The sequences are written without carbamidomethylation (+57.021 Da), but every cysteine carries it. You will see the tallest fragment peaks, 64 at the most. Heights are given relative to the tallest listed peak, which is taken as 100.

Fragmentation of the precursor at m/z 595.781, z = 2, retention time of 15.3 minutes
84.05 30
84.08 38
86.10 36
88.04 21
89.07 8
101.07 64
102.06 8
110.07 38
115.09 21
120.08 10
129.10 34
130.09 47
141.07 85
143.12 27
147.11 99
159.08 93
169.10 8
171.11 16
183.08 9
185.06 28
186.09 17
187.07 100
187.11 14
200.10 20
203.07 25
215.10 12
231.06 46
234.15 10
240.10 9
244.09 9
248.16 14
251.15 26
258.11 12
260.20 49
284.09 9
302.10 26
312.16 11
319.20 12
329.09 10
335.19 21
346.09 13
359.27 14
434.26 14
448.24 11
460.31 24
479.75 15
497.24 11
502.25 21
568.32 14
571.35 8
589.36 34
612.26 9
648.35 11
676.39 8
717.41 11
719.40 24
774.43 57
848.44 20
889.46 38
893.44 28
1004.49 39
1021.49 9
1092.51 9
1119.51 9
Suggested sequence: ADDDGQETVIK - 99%
Formula: C48H79N13O22
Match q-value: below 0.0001
Measured neutral mass: 1189.547 Da
Order taken from the database: none
What each peak is: 84.05 (E-H2O immonium), 84.08 (K-NH3 immonium), 86.10 (L/I immonium), 88.04 (D immonium), 101.07 (Q immonium), 102.06 (E immonium), 129.10 (y1-H2O), 130.09 (y1-NH3), 147.11 (y1), 159.08 (a2), 186.09 (internal GQ), 187.07 (b2), 203.07 (internal DD-CO), 231.06 (internal DD), 240.10 (internal QE-H2O), 258.11 (internal QE), 260.20 (y2), 284.09 (b3-H2O), 302.10 (b3), 346.09 (internal DDD), 359.27 (y3), 460.31 (y4), 571.35 (y5-H2O), 589.36 (y5), 717.41 (y6), 774.43 (y7), 889.46 (y8), 1004.49 (y9), 1119.51 (y10)

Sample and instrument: The proteins were cleaved with trypsin. The experiment used HCD for fragmentation.